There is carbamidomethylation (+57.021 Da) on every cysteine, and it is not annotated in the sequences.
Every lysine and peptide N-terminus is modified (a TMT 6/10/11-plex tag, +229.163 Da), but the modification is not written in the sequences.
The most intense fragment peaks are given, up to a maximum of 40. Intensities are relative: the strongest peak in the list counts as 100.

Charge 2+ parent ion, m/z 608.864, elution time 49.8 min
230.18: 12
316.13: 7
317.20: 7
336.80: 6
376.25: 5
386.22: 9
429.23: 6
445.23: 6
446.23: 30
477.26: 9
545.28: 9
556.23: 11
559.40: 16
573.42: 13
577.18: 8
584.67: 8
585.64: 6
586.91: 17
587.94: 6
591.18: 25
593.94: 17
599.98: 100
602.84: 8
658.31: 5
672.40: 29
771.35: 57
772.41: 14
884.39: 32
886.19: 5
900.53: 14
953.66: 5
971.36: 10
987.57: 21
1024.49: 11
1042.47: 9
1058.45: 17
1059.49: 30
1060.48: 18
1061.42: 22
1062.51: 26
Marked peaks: y3-NH3 at 316.13; b1 at 317.20; y4-NH3 at 429.23; b2 at 445.23; y4 at 446.23; y5 at 545.28; b3 at 559.40; p-H2O^2+ at 599.98; y6 at 658.31; b4 at 672.40; b5 at 771.35; b6 at 884.39; y8 at 900.53; b7-H2O at 953.66; b7 at 971.36; b8-H2O at 1024.49; b8 at 1042.47
Putative peptide: SQNIVLSAR
Estimated probability: 0.99
Not ruled out: -
Molecular formula: C49[13C]4H94N15[15N]O16 | Theoretical neutral mass: 1215.7138 Da | Explained intensity: 53% | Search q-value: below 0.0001 | From protein: Neuroblastoma amplified sequence (Nbas, E9Q411) | Position in protein: 721-729 | Organism: Mus musculus | Neutral mass: 1215.713 Da

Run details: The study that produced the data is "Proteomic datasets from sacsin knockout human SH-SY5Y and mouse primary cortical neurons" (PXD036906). The biological source of the sample is Mus musculus. Proteolysis: trypsin. Tandem mass spectra were obtained by CID. Low-resolution MS/MS; allow 0.5 m/z on fragment masses.